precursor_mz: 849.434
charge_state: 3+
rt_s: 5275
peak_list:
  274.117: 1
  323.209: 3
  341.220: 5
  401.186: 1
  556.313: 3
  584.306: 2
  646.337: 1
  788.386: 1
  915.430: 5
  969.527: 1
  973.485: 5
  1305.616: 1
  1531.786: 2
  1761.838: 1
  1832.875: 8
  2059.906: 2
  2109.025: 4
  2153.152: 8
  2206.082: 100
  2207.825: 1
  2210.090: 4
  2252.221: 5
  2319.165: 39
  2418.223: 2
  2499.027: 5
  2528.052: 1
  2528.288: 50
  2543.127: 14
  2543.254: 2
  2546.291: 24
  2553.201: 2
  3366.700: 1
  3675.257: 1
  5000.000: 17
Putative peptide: QVLPYIADDIIFKDPWQEGGNK (90%)
Theoretical neutral mass: 2545.2853 Da
Backbone bonds with an ion: 10 of 21
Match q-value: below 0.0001
Stretches of unproven order: F12-D14, P15-K22
Assigned peaks:
y8: 915.43
y11: 1305.62
y13: 1531.79
y15: 1761.84
y16: 1832.88
y17^2+: 973.49
y18: 2109.03
y19: 2206.08
y20: 2319.17
y21: 2418.22
b3: 341.22
b3-18: 323.21
b5-17: 584.31
parent: 2546.29

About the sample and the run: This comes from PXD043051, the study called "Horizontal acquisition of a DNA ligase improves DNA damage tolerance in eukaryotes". Origin (species): Adineta vaga. The sample: material: whole animal soluble protein extract. Peptides were produced with trypsin as the protease. What were the spectra measured on? timsTOF Pro.